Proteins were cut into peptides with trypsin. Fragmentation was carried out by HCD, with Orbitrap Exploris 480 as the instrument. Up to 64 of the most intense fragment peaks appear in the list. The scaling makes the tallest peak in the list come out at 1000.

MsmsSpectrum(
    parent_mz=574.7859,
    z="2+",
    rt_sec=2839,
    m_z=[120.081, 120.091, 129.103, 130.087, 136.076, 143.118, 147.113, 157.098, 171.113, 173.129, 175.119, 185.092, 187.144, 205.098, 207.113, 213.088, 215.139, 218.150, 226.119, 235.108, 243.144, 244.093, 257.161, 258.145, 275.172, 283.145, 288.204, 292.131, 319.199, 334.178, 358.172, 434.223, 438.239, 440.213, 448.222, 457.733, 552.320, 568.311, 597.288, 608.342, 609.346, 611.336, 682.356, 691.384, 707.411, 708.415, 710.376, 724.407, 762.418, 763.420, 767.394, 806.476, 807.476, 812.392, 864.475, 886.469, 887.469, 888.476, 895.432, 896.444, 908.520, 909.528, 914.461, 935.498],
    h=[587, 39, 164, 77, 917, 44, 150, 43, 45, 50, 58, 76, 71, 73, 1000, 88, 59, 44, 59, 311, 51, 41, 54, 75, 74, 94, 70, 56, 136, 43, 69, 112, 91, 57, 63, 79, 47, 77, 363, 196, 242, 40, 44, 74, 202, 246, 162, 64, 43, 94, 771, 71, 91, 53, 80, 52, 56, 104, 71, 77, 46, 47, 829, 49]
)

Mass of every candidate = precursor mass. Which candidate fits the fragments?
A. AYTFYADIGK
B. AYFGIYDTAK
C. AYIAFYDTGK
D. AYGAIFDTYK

B, i.e. AYFGIYDTAK. How many b and y ions match? 4 for A, 10 for B, 4 for C and 5 for D.

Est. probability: 0.99
Assigned peaks:
a2	207.113
Imm-Y	136.076
y8	914.461
y7	767.394
Imm-F	120.081
y5	597.288
b2	235.108
y1-18	129.103
y6	710.376
y1	147.113
y3	319.199
y4	434.223
y8(2+)	457.733
y1-17	130.087
y8-18	896.444
internal-FG	205.098
internal-GI	171.113
y2	218.150
internal-GI-28	143.118
internal-GIY	334.178